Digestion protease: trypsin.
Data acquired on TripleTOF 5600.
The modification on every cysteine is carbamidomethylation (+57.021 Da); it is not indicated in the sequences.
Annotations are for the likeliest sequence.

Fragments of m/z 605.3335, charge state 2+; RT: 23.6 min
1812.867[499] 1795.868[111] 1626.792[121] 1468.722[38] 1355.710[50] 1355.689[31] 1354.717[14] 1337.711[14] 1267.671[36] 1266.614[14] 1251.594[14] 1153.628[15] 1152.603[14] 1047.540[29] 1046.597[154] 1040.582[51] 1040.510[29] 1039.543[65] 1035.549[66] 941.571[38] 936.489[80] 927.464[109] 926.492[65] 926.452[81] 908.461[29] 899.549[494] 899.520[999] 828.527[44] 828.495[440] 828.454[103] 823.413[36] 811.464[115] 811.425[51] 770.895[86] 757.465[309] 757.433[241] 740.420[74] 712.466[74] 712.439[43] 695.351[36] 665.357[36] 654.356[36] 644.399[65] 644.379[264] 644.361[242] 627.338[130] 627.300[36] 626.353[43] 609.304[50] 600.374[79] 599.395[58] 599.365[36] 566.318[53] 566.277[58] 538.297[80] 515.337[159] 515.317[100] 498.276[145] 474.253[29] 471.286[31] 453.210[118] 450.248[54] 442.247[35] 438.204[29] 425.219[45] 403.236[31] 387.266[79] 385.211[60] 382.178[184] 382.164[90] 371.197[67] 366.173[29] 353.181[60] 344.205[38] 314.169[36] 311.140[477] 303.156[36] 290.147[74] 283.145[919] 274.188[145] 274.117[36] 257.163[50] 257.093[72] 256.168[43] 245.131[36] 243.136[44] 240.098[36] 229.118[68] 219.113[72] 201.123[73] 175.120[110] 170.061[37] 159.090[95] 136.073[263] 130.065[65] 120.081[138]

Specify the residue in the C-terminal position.
R (arginine).

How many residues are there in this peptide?
10 residues long.

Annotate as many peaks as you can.
175.12 y1 +R; 274.19 y2 +V; 387.27 y3 +L; 515.34 y4 +Q; 644.38 y5 +E; 757.47 y6 +L; 828.50 y7 +A; 899.52 y8 +A; 1046.60 y9 +F; 311.14 b2 +YF; 382.18 b3 +A; 453.21 b4 +A; 566.32 b5 +L; 695.35 b6 +E; 823.41 b7 +Q; 936.49 b8 +L; 1035.55 b9 +V; 257.16 y2-NH3; 626.35 y5-H2O; 627.34 y5-NH3; 314.17 y5-NH3^2; 740.42 y6-NH3; 811.46 y7-NH3; 283.15 a2; 425.22 a4; 538.30 a5; 219.11 int FA; 243.14 int LE; 256.17 int AAL; 290.15 int FAA; 353.18 int LEQ-H2O; 371.20 int LEQ; 385.21 int AALE; 403.24 int FAAL; 120.08 imm. F; 136.07 imm. Y

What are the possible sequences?
YFAALEQLVR
Estimated confidence: 99%

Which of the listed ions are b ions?
b2, b3, b4, b5, b6, b7, b8 and b9.

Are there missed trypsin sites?
None.